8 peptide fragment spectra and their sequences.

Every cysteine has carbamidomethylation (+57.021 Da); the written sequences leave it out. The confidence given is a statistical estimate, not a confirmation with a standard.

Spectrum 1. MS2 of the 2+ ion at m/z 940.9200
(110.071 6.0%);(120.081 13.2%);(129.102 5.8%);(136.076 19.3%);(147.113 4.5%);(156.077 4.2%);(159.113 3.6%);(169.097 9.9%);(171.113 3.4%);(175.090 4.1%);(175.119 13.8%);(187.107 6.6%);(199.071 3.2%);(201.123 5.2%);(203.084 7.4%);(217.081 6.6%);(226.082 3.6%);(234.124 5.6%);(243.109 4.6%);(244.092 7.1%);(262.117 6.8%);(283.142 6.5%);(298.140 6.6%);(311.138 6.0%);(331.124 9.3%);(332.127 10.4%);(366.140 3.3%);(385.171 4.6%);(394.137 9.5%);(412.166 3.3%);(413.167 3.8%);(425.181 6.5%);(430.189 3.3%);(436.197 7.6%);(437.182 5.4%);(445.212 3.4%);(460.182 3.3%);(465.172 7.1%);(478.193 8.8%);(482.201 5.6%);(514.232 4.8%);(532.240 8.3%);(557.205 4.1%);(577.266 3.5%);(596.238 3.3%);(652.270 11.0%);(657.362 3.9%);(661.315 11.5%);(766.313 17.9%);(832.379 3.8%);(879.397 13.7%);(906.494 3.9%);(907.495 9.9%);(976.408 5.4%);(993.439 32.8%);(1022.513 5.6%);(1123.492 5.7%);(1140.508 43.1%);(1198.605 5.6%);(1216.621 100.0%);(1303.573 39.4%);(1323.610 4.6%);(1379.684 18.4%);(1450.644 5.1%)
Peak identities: 120.081 is F immonium | 136.076 is Y immonium | 159.113 is a2 | 169.097 is b2-18 | 175.119 is y1 | 187.107 is b2 | 199.071 is internal SE-18 | 217.081 is internal SE | 226.082 is internal EN-18 | 234.124 is internal NF-28 | 244.092 is internal EN | 262.117 is internal NF | 283.142 is internal FY-28 | 298.140 is b3-18 | 311.138 is internal FY | 331.124 is internal SEN | 413.167 is b4-17 | 425.181 is internal NFY | 430.189 is b4 | 436.197 is y3 | 478.193 is internal SENF | 577.266 is b5 | 652.270 is y5 | 766.313 is y6 | 879.397 is y7 | 976.408 is y8-17 | 993.439 is y8 | 1123.492 is y9-17 | 1140.508 is y9 | 1303.573 is y10 | 1450.644 is y11
First choice: VSENFYFNLNSECTR via the M+1 peak
Match confidence: near certain
Runners-up: -
PTMs: only the fixed ones | Elemental formula: C81H118N22O28S | Matched intensity: 54%

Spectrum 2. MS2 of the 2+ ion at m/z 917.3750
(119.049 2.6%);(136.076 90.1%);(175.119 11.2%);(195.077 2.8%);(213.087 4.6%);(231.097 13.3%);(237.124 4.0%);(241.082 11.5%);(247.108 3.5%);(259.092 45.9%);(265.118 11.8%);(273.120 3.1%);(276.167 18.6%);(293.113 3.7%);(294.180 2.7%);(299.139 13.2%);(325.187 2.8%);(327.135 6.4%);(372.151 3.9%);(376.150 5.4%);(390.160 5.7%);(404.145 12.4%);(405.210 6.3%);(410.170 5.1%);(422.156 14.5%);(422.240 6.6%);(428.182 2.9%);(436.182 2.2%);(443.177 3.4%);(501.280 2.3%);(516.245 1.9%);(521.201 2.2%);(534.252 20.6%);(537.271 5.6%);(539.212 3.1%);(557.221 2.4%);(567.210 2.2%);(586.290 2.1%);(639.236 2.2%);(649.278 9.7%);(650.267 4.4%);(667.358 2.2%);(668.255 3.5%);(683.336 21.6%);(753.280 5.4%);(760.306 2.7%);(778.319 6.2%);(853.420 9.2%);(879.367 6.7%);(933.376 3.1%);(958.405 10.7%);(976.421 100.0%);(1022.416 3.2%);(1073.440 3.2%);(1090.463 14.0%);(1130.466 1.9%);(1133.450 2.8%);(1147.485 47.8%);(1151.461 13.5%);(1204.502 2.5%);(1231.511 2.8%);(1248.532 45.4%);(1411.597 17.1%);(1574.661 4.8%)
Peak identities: 136.076 is Y immonium | 175.119 is y1 | 231.097 is a2 | 237.124 is internal YT-28 | 241.082 is b2-18 | 247.108 is internal YT-18 | 259.092 is b2 | 265.118 is internal YT | 273.120 is internal TGN | 276.167 is y2 | 293.113 is internal EY | 299.139 is internal YY-28 | 327.135 is internal YY | 404.145 is b3-18 | 405.210 is y3 | 410.170 is internal YYT-18 | 422.156 is b3 | 428.182 is internal YYT | 436.182 is internal YTGN | 443.177 is internal PTED | 516.245 is y4-18 | 534.252 is y4 | 557.221 is internal EYYT | 567.210 is b4-18 | 649.278 is y5 | 668.255 is b5-18 | 760.306 is y6-18 | 778.319 is y6 | 879.367 is y7 | 958.405 is y8-18 | 976.421 is y8 | 1073.440 is y9-17 | 1090.463 is y9 | 1130.466 is y10-17 | 1147.485 is y10 | 1231.511 is y11-17 | 1248.532 is y11 | 1411.597 is y12 | 1574.661 is y13
First choice: EEYYTGNPTEDEETR via the M+1 peak
Match confidence: near certain
Runners-up: -
PTMs: none | Elemental formula: C76H109N19O34 | Matched intensity: 83%

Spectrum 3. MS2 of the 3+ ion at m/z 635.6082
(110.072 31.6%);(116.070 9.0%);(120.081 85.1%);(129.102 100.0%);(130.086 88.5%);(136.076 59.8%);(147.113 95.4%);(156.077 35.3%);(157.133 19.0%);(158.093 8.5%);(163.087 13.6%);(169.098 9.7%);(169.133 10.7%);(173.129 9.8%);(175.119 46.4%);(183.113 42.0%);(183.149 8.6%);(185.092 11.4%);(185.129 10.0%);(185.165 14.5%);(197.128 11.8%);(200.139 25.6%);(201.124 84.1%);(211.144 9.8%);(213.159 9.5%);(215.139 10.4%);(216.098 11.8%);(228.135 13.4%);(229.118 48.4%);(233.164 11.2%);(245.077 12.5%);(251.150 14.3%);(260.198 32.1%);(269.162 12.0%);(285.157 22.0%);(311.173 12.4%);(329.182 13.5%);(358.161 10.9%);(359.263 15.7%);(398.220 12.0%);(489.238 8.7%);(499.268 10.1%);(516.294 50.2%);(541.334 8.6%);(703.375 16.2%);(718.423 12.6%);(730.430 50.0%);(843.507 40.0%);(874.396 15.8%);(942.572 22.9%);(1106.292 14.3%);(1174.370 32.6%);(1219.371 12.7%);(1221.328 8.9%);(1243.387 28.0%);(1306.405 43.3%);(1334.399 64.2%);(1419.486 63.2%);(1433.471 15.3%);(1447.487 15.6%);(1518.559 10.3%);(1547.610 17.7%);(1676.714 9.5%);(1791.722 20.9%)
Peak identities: 129.102 is y1-18 | 130.086 is y1-17 | 147.113 is y1 | 201.124 is a2 | 229.118 is b2 | 260.198 is y2 | 358.161 is b3 | 359.263 is y3 | 1174.370 is b10 | 1306.405 is a11 | 1334.399 is b11 | 1419.486 is a12 | 1447.487 is b12 | 1676.714 is y14 | 1791.722 is y15
First choice: LDEMANEMSDCIVVLK + a calcium ion in place of two protons (+37.947 Da) (site open)
Match confidence: very likely
Runners-up: -
Species: Spodoptera frugiperda

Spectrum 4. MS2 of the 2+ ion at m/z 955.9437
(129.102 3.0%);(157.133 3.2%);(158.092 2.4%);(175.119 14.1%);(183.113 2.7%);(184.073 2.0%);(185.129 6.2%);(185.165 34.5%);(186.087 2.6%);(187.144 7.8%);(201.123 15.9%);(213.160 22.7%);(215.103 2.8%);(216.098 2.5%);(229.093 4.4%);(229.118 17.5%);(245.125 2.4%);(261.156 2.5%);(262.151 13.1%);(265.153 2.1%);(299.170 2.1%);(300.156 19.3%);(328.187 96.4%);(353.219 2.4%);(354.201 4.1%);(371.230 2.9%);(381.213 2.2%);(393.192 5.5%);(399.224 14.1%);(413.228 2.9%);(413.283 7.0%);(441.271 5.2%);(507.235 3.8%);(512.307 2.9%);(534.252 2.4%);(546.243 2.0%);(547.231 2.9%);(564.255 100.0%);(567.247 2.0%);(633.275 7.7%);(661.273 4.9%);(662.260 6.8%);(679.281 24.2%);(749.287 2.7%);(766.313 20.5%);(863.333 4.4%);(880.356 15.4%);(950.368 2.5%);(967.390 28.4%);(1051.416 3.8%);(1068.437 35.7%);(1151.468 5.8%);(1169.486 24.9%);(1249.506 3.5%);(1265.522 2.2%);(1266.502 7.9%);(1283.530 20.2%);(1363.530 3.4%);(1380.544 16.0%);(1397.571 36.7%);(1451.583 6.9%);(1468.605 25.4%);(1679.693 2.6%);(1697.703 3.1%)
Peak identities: 157.133 is internal LA-28 | 158.092 is y1-17 | 175.119 is y1 | 185.129 is internal LA | 185.165 is a2 | 186.087 is internal AN | 201.123 is internal DL-28 | 213.160 is b2 | 215.103 is internal VD | 216.098 is internal NT | 229.093 is internal NN | 229.118 is internal DL | 245.125 is y2-17 | 262.151 is y2 | 299.170 is internal LAN | 300.156 is internal DLA | 328.187 is b3 | 393.192 is y3 | 399.224 is internal VDLA | 441.271 is b4 | 507.235 is y4 | 512.307 is b5 | 546.243 is y5-18 | 547.231 is y5-17 | 564.255 is y5 | 661.273 is y6-18 | 662.260 is y6-17 | 679.281 is y6 | 749.287 is y7-17 | 766.313 is y7 | 863.333 is y8-17 | 880.356 is y8 | 950.368 is y9-17 | 967.390 is y9 | 1051.416 is y10-17 | 1068.437 is y10 | 1151.468 is y11-18 | 1169.486 is y11 | 1265.522 is y12-18 | 1266.502 is y12-17 | 1283.530 is y12 | 1380.544 is y13-17 | 1397.571 is y13 | 1451.583 is y14-17 | 1468.605 is y14 | 1679.693 is y16-17
First choice: IVDLANNTTSNSN(+0.98)GNMSR via the M+2 peak
Match confidence: very likely
Runners-up: -
PTMs: deamidation on N13 | Elemental formula: C74H125N25O32S | Matched intensity: 92%

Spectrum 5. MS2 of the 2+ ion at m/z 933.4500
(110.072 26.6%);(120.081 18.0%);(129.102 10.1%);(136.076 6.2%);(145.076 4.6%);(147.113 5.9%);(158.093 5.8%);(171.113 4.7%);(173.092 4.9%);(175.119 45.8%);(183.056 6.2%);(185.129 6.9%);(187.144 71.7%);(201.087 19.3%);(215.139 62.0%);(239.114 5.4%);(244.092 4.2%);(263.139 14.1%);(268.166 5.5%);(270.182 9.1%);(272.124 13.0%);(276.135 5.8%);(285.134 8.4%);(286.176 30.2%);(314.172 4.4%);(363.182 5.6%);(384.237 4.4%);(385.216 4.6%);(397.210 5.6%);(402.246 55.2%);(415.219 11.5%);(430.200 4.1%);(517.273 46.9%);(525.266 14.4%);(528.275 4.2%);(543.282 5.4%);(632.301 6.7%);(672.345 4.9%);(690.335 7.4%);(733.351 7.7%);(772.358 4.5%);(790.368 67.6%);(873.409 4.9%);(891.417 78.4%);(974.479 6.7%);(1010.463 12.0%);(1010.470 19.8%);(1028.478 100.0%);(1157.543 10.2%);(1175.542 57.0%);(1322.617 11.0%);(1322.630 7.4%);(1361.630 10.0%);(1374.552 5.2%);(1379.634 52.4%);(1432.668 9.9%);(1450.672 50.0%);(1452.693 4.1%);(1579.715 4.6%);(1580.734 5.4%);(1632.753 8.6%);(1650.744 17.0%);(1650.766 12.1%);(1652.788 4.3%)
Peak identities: 110.072 is H immonium | 120.081 is F immonium | 158.093 is y1-17 | 173.092 is internal AE-28 | 175.119 is y1 | 185.129 is internal LA | 187.144 is a2 | 201.087 is internal AE | 215.139 is b2 | 239.114 is internal HT | 244.092 is internal DQ | 268.166 is b3-18 | 272.124 is internal AEA | 276.135 is internal AGF | 285.134 is internal FH | 286.176 is b3 | 314.172 is internal LAE | 384.237 is y3-18 | 385.216 is y3-17 | 397.210 is b4-18 | 402.246 is y3 | 415.219 is b4 | 517.273 is y4 | 525.266 is b6-18 | 543.282 is b6 | 632.301 is y5 | 733.351 is y6 | 772.358 is y7-18 | 790.368 is y7 | 873.409 is y8-18 | 891.417 is y8 | 974.479 is b9 | 1010.463 is y9-18 | 1028.478 is y9 | 1157.543 is y10-18 | 1175.542 is y10 | 1322.617 is y11 | 1361.630 is y12-18 | 1379.634 is y12 | 1432.668 is y13-18 | 1450.672 is y13 | 1579.715 is y14 | 1632.753 is y15-18 | 1650.744 is y15
First choice: TLAEAGFFHTGTDDQVR via the M+1 peak
Match confidence: near certain
Runners-up: -
PTMs: none | Elemental formula: C81H121N23O28 | Matched intensity: 87%

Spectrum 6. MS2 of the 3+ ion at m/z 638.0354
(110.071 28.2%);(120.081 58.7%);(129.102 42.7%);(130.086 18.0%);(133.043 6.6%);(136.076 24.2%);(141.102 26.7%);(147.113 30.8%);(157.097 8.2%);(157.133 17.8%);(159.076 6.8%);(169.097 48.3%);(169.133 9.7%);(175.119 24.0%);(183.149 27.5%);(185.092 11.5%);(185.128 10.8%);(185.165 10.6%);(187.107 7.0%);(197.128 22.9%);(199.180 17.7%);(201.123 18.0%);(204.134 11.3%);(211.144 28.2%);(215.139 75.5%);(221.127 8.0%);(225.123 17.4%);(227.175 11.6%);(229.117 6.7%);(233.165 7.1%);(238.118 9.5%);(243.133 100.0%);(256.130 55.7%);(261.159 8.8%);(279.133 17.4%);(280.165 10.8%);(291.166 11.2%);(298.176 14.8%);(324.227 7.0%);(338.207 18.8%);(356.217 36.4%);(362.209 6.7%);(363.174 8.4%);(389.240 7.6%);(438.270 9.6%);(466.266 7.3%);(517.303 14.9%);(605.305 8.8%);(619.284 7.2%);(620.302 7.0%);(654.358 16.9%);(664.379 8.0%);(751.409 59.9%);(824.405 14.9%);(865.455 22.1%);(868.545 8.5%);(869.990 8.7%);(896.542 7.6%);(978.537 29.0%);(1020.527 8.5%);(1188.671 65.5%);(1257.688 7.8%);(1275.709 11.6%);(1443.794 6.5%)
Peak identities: 110.071 is H immonium | 129.102 is y1-18 | 130.086 is y1-17 | 141.102 is internal PA-28 | 147.113 is y1 | 157.097 is internal SP-28 | 159.076 is internal AS | 169.097 is internal PA | 183.149 is internal LP-28 | 185.092 is internal SP | 199.180 is internal LL-28 | 211.144 is internal LP | 215.139 is a2 | 225.123 is b2-18 | 227.175 is internal LL | 238.118 is internal PAS-18 | 243.133 is b2 | 256.130 is internal PAS | 280.165 is internal SPI-18 | 298.176 is internal SPI | 324.227 is internal LLP | 338.207 is b3-18 | 356.217 is b3 | 363.174 is internal PHQ | 389.240 is y3 | 438.270 is internal PILN | 466.266 is internal PASPI | 517.303 is y4 | 605.305 is internal PHQLE | 654.358 is y5 | 751.409 is y6 | 865.455 is y7 | 978.537 is y8 | 1188.671 is y10 | 1257.688 is y11-18 | 1275.709 is y11 | 1443.794 is y13
First choice: ELLLPASPILNPHQLEK
Match confidence: near certain
Runners-up: -
PTMs: none | Elemental formula: C88H146N22O25 | Mass error: +0.7 ppm | Matched intensity: 72% | Peptide ends: one end was not made by the enzyme

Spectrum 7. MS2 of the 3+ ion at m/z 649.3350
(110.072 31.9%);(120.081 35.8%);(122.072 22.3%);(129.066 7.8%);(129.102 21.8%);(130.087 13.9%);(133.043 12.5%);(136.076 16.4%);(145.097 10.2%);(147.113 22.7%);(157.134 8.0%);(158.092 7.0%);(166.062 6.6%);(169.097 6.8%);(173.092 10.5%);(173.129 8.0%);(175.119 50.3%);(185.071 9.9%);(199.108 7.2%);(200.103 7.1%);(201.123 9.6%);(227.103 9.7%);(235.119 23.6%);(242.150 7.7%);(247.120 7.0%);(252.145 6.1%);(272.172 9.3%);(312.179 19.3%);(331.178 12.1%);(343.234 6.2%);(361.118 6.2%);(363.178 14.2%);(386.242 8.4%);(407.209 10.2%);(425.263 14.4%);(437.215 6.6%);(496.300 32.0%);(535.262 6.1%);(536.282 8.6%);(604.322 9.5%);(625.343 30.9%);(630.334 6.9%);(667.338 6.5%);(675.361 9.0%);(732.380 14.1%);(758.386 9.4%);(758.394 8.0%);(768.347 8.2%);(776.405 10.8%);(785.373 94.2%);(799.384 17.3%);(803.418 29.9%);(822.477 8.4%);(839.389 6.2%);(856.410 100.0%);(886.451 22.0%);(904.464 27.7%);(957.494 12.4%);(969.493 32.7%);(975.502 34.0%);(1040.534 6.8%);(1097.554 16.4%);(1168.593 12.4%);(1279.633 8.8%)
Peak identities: 110.072 is H immonium | 129.066 is internal AG | 133.043 is C(cam) immonium | 145.097 is a2 | 158.092 is y1-17 | 173.092 is b2 | 175.119 is y1 | 199.108 is internal TP | 200.103 is internal QA | 235.119 is internal PH | 242.150 is a3 | 312.179 is y2 | 361.118 is internal ACE | 363.178 is internal PHQ | 425.263 is y3 | 496.300 is y4 | 535.262 is b5 | 536.282 is b11-17(2+) | 604.322 is internal PHQLQ | 625.343 is y5 | 630.334 is b6-18 | 675.361 is internal PHQLQA | 758.394 is b7-18 | 768.347 is y6-17 | 776.405 is b7 | 785.373 is y6 | 839.389 is y7-17 | 856.410 is y7 | 886.451 is y16(2+) | 904.464 is b9 | 957.494 is b10-18 | 969.493 is y8 | 975.502 is b10 | 1040.534 is y9 | 1097.554 is y10 | 1168.593 is y11 | 1279.633 is y12-17
First choice: ATPHQLQAGALACEALHR via the M+2 peak
Match confidence: near certain
Runners-up: -
PTMs: only the fixed ones | Elemental formula: C82H134N28O25S | Matched intensity: 68%

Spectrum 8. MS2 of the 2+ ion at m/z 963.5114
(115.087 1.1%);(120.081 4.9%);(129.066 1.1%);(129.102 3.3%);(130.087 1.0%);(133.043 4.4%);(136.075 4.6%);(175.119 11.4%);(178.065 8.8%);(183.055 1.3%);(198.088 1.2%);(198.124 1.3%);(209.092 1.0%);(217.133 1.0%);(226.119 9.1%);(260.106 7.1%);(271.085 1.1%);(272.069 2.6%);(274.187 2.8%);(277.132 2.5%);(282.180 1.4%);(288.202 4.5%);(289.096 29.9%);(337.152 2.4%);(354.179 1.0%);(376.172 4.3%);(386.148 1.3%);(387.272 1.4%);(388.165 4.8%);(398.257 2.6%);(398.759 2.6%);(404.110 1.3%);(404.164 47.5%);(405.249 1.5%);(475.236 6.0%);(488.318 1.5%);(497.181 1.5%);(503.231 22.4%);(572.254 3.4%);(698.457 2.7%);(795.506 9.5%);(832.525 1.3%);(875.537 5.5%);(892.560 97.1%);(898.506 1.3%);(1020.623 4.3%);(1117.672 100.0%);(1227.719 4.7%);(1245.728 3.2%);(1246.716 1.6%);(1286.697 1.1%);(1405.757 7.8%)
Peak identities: 120.081 is F immonium | 133.043 is a1 | 175.119 is y1 | 198.124 is internal QP-28 | 226.119 is internal QP | 260.106 is internal VC | 288.202 is y2 | 289.096 is internal CQ | 354.179 is internal QPQ | 386.148 is internal CQP | 387.272 is y3 | 388.165 is internal VCQ | 405.249 is internal PPPL | 488.318 is y4 | 698.457 is y6 | 795.506 is y7 | 875.537 is y8-17 | 892.560 is y8 | 1020.623 is y9 | 1117.672 is y10 | 1227.719 is y11-18 | 1245.728 is y11 | 1405.757 is y12
First choice: CFLVCQPQPPPLTVLR via the M+1 peak
Match confidence: near certain
Runners-up: -
PTMs: only the fixed ones | Elemental formula: C87H141N23O22S2 | Matched intensity: 70%

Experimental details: The study's record names Spodoptera frugiperda and Trichoplusia ni. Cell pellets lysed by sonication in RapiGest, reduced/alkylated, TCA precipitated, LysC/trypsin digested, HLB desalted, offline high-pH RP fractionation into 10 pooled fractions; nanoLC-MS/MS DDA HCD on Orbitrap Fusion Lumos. Digestion was done with trypsin. Peaks come from MaxQuant's processed lists, in which most multiply charged fragments are given as 1+.